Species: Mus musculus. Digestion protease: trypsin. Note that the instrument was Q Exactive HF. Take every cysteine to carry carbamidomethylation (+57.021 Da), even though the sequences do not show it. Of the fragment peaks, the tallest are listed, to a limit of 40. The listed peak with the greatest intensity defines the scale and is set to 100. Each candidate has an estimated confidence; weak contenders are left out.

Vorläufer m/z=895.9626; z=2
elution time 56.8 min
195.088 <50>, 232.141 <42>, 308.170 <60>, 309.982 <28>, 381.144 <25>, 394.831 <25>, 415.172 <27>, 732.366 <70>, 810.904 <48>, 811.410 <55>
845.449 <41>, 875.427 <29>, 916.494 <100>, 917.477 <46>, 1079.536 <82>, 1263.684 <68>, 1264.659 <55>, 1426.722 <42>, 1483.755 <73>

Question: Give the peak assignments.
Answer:
  195.088 int(GH)
  232.141 y_2
  308.170 b_3
  415.172 int(GHGY)
  732.366 y_7
  810.904 y_14^2
  811.410 y_14^2 M+1
  845.449 y_8
  875.427 b_7
  916.494 y_9
  1079.536 y_10
  1263.684 y_11
  1426.722 y_12
  1483.755 y_13

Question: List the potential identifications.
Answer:
1. IGHGYK[Propionyl]YAIGSLNEGR (very likely)

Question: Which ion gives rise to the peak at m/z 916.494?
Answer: The peak at m/z 916.494 is assigned to y_9, which represents the last 9 residues (AIGSLNEGR), charge 1+.

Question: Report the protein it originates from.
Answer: Short/branched chain specific acyl-CoA dehydrogenase, mitochondrial (Acadsb, Q9DBL1), residues 279 to 294.